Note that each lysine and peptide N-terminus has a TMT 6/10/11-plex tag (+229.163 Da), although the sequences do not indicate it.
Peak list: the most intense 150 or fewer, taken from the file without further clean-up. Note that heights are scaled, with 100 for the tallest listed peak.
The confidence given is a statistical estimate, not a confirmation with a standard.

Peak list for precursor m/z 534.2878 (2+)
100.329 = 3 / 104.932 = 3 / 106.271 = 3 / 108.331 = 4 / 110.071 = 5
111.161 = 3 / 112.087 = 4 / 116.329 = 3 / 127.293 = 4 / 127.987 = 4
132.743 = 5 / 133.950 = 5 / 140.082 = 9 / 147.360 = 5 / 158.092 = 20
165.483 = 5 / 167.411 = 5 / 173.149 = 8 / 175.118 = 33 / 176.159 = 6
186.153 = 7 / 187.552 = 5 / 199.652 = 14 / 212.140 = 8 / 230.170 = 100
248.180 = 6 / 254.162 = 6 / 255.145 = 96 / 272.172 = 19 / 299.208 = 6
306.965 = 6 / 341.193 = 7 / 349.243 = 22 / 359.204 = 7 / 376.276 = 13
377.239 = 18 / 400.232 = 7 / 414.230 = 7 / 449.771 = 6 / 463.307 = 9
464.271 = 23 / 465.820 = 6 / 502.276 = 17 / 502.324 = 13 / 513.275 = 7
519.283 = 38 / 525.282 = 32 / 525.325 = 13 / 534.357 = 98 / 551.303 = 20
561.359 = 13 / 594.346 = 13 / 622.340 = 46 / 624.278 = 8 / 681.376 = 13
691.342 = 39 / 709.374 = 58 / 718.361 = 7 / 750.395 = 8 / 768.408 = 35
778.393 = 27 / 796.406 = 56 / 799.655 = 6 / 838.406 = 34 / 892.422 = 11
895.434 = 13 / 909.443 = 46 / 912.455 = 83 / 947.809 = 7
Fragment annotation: [(175.12, "y1 +R"), (272.17, "y2 +P"), (359.20, "y3 +S"), (691.34, "y7"), (377.24, "b1 +F"), (464.27, "b2 +S"), (551.30, "b3 +S"), (622.34, "b4 +A"), (709.37, "b5 +S"), (796.41, "b6 +S"), (158.09, "y1-NH3"), (254.16, "y2-H2O"), (255.15, "y2-NH3"), (341.19, "y3-H2O"), (778.39, "b6-H2O"), (349.24, "a1"), (594.35, "a4"), (681.38, "a5"), (768.41, "a6"), (525.28, "p-H2O++"), (112.09, "R-NH3 immonium"), (230.17, "cleaved tag")]
Top candidate: FSSASSPR (confident)
Molecular formula: C43[13C]4H75N12[15N]O15
Calculated monoisotopic mass: 1066.5610 Da
Matched intensity: 53%
Bond coverage: 7 of 7
Source protein: KIAA1522 (NHSL3, A0A8C0TBS1)
Location: 439-446
Taxon: Canis lupus
Neutral mass: 1066.561 Da

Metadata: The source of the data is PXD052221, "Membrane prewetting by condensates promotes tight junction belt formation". The sample was taken from Canis lupus familiaris. Peptides were produced with trypsin as the protease. Instrument: Orbitrap Fusion Lumos.